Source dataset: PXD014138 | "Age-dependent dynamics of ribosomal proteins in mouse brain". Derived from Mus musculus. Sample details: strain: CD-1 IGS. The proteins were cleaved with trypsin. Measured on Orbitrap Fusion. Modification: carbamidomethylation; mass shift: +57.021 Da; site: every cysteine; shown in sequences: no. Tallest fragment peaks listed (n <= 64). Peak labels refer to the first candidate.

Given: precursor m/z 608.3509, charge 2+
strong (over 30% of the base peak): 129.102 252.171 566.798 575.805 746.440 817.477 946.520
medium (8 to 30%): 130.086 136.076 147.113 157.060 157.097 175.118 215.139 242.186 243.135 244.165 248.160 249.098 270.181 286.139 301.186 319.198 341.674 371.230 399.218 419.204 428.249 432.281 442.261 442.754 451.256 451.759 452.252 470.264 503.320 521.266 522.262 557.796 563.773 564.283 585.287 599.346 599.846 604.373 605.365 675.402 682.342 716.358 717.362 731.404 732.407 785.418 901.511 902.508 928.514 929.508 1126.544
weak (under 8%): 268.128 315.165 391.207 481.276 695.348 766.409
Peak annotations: 147.113 y1; 503.320 y5; 746.440 y7; 817.477 y8; 286.139 b3; 399.218 b4; 470.264 b5; 129.102 y1-H2O; 130.086 y1-NH3; 242.186 y2-H2O; 268.128 b3-H2O; 452.252 b5-H2O; 371.230 a4; 599.346 precursor-H2O^2; 599.846 precursor-NH3^2
ID: TPSLAKDSGVLK
Probability correct: 0.90
PTMs: none | Intensity explained: 25% | Backbone bonds with an ion: 5 of 11 | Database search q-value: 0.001 | From protein: SPEM family member 3 (Spem3, A0A1B0GT45) | Protein's organism: Mus musculus | Precursor neutral mass: 1214.687 Da